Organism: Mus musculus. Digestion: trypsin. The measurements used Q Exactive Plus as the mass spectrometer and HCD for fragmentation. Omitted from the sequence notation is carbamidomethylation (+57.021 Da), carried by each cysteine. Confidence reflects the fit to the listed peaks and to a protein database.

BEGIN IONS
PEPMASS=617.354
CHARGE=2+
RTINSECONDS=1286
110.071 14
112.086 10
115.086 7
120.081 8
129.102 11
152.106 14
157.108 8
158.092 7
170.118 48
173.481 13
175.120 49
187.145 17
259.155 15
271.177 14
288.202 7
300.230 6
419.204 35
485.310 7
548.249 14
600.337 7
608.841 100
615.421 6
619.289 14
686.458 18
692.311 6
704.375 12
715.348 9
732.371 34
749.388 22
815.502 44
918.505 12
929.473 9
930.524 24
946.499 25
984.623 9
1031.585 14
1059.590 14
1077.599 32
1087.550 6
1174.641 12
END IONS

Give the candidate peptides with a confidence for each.
#1 RFDEAIK(hib)LR (prob. 0.90)

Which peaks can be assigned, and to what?
175.120 [y1]; 288.202 [y2]; 615.421 [y4]; 686.458 [y5]; 815.502 [y6]; 930.524 [y7]; 1077.599 [y8]; 419.204 [b3]; 548.249 [b4]; 619.289 [b5]; 732.371 [b6]; 946.499 [b7]; 1059.590 [b8]; 157.108 [y1-H2O]; 158.092 [y1-NH3]; 271.177 [y2-NH3]; 485.310 [y3-NH3]; 715.348 [b6-NH3]; 929.473 [b7-NH3]; 704.375 [a6]; 918.505 [a7]; 608.841 [parent-NH3^2]; 112.086 [imm R-NH3]; 120.081 [imm F]

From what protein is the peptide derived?
ATP-dependent 6-phosphofructokinase, muscle type (Pfkm, P47857), residues 366 to 374.

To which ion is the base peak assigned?
That peak, m/z 608.841, is parent-NH3^2: the whole peptide after loss of ammonia.